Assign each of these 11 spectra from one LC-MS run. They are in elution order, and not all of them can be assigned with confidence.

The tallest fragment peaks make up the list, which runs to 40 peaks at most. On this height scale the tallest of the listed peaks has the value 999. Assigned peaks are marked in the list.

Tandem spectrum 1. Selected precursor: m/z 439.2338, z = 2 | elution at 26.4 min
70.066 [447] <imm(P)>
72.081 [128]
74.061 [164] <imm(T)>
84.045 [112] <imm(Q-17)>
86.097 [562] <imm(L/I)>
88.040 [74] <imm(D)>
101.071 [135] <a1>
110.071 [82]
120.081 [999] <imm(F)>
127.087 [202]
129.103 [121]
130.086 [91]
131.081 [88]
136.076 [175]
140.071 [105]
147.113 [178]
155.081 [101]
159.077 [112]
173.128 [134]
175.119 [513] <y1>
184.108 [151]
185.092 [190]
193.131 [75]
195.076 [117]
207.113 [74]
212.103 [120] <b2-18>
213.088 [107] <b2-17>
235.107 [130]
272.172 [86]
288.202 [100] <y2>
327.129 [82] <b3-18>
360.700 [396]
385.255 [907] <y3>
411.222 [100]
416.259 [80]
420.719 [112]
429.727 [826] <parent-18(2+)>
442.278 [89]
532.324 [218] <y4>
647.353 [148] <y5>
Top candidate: QTDFPLR as its M+1 isotope [90%]
Modifications: none
Monoisotopic mass: 875.4501 Da
Bond coverage: 5 of 6
Stretches of unproven order: Q1-T2

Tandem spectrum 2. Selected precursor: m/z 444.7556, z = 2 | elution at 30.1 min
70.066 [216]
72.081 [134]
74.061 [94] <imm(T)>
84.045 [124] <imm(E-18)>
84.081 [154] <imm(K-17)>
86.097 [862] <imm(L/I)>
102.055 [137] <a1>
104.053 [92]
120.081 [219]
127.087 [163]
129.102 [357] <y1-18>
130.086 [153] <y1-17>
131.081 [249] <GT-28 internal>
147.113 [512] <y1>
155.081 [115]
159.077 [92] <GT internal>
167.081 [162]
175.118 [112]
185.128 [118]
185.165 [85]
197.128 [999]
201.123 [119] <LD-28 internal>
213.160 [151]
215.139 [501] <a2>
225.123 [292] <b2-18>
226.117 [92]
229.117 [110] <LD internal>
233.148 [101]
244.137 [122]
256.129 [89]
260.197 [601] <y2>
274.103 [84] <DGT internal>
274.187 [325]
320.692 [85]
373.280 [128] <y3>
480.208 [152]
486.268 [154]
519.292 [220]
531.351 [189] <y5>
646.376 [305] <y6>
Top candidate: ELDGTILK [90%]
Modifications: none
Monoisotopic mass: 887.4964 Da
Bond coverage: 5 of 7
Stretches of unproven order: E1-L2, G4-T5

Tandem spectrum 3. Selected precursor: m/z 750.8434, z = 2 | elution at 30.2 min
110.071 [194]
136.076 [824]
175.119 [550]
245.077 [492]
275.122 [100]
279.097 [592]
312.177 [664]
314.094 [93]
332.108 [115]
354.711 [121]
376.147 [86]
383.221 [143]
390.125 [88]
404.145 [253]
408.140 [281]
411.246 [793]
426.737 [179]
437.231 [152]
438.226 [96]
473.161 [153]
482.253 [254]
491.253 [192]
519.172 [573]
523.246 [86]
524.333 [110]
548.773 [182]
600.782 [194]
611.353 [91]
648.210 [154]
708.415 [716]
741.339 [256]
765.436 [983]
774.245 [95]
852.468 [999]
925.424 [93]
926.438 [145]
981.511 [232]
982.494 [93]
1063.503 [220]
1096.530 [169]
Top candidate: none found

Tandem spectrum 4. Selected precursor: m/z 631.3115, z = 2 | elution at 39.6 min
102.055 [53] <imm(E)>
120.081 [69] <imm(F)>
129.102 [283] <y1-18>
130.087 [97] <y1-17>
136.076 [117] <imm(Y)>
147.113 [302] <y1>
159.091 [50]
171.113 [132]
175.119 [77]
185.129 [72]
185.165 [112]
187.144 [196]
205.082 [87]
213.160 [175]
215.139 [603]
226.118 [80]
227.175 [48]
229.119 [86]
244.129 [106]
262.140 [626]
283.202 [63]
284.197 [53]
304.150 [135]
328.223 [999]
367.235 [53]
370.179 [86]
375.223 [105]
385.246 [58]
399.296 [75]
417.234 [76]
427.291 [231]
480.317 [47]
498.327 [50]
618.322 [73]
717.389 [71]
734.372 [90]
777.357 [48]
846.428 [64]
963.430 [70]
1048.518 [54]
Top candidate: GAAAIEFYYEK [50%] or something else [50%]

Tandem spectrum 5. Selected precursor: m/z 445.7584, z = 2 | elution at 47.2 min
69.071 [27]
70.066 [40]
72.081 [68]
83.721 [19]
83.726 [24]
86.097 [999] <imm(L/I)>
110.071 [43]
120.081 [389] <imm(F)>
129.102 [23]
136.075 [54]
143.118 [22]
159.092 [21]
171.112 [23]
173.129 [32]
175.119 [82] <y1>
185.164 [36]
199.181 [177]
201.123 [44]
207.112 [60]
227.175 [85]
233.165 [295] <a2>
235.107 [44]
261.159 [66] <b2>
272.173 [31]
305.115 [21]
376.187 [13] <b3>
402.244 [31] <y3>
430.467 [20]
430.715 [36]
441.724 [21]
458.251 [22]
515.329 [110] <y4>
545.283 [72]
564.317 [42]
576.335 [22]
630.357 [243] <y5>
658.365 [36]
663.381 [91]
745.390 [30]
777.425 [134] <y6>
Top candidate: IFDLNIR [55%] or something else [45%]

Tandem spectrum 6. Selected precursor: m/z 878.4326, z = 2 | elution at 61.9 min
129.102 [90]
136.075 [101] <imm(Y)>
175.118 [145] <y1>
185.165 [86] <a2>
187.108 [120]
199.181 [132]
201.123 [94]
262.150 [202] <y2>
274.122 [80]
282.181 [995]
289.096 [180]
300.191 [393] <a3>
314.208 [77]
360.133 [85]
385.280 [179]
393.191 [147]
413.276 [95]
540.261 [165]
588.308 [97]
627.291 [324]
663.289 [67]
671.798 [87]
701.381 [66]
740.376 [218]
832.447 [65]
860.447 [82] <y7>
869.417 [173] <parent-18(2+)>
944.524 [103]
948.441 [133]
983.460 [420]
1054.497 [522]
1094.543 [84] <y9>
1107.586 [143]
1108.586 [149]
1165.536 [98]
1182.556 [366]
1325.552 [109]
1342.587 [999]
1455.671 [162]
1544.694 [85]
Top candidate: VIDNGYSFILQEDSR [60%] or something else [40%]

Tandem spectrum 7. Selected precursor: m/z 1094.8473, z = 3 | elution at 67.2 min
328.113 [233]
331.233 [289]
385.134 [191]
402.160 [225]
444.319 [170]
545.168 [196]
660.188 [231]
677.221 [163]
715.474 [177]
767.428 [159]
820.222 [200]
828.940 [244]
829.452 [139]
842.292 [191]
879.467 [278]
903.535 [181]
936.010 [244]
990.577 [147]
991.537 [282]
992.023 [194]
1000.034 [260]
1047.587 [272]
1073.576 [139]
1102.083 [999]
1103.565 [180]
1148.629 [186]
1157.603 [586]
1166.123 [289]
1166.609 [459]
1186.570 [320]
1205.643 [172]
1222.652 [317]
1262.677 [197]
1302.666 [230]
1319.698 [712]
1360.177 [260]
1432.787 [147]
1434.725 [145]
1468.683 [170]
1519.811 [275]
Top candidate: unidentified

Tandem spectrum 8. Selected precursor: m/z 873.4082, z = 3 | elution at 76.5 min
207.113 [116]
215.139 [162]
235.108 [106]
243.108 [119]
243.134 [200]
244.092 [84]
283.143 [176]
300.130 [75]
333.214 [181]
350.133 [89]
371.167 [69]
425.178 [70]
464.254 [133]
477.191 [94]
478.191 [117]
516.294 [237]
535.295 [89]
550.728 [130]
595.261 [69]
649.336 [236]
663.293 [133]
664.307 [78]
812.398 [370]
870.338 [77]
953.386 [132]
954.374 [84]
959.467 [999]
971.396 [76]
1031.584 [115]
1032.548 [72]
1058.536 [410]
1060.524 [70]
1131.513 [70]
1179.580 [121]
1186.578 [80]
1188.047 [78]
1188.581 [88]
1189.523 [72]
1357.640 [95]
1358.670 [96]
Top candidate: unknown

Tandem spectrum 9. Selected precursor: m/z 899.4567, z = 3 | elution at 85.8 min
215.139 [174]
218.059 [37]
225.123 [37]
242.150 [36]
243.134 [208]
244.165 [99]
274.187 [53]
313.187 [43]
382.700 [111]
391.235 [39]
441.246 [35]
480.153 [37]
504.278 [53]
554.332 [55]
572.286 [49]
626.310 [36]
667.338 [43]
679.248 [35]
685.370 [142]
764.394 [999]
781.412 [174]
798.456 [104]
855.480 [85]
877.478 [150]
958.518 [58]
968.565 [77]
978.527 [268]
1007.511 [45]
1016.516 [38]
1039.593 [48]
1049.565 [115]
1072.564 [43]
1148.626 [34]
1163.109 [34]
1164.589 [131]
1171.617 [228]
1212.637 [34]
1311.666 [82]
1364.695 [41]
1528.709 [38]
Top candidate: unknown

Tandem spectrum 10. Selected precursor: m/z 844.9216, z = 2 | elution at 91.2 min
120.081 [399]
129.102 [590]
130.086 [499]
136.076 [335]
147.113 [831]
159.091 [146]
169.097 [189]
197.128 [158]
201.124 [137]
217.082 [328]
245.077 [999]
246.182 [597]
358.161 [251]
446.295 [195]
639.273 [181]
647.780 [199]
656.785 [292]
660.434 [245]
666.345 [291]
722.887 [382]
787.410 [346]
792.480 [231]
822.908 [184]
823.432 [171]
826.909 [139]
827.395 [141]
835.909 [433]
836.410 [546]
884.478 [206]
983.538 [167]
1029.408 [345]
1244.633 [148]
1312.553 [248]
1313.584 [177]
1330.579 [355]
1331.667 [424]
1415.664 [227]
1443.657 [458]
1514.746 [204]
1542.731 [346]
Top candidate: no confident match

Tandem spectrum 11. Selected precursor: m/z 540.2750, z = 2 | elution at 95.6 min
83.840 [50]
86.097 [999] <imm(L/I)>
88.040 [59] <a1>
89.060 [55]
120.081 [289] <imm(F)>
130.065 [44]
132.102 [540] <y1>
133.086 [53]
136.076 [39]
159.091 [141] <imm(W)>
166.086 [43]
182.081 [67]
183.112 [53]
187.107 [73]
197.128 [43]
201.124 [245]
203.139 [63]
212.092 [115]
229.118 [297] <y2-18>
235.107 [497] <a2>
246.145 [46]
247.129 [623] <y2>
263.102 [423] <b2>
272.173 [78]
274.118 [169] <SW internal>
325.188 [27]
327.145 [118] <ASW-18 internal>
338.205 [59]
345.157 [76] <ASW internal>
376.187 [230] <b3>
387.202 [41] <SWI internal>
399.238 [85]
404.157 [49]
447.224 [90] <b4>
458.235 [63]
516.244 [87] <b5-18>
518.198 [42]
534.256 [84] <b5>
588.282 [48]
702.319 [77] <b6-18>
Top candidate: DFIASWIDL [90%]
Modifications: none
Monoisotopic mass: 1078.5335 Da
Bond coverage: 6 of 8
Stretches of unproven order: D1-F2, W6-I7

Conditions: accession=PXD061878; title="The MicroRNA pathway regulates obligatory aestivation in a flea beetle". Sample organism: Psylliodes chrysocephalus. Conditions of this sample: material: whole body, adult females (pool of 4). Cleavage enzyme: trypsin. Instrument = Q Exactive; fragmentation = HCD.